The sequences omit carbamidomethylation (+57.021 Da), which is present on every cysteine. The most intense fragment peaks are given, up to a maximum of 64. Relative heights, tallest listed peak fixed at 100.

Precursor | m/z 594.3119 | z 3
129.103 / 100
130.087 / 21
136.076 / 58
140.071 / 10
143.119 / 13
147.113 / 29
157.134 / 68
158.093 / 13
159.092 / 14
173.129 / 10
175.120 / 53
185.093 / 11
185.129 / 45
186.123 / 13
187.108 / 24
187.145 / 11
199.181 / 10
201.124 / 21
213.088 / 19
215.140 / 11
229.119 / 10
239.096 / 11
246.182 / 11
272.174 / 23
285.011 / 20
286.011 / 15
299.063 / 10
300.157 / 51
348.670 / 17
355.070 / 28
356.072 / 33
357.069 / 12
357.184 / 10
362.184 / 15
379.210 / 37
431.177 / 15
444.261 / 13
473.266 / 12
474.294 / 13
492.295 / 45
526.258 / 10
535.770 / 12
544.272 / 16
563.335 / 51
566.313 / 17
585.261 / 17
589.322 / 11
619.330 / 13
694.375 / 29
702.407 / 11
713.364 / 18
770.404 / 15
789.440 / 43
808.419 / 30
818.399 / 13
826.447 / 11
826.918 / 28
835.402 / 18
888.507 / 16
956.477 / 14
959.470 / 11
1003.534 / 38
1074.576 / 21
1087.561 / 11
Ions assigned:
y1	175.120
y3	379.210
y4	492.295
y5	563.335
y6	694.375
y7	808.419
y14²⁺	826.918
b6	713.364
b6²⁺	357.184
b7	826.447
b9	1087.561
y1-NH3	158.093
y3-NH3	362.184
y14-NH3²⁺	818.399
b6-NH3²⁺	348.670
b9-NH3²⁺	535.770
Interpretation: KSERPDLFNMAIGFR
Confidence: 0.99
Calculated mass: 1779.9090 Da; Explained intensity: 28%
Another precursor seems to contribute: IADVSLDDLVK (2+, m/z 594.33): y1 147.113, b2 185.129, y2 246.182, b3 300.157, y4 474.294, y5 589.322, y6 702.407, y7 789.440, y8 888.507, y9 1003.534, y10 1074.576

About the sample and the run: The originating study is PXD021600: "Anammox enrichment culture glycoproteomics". The study's record names Candidatus Kuenenia stuttgartensis and Candidatus Brocadia sapporoensis. Conditions of this sample: material: enrichment culture biomass. Proteins were subjected to digestion with trypsin. Fragmentation was carried out by HCD, with Q Exactive as the instrument.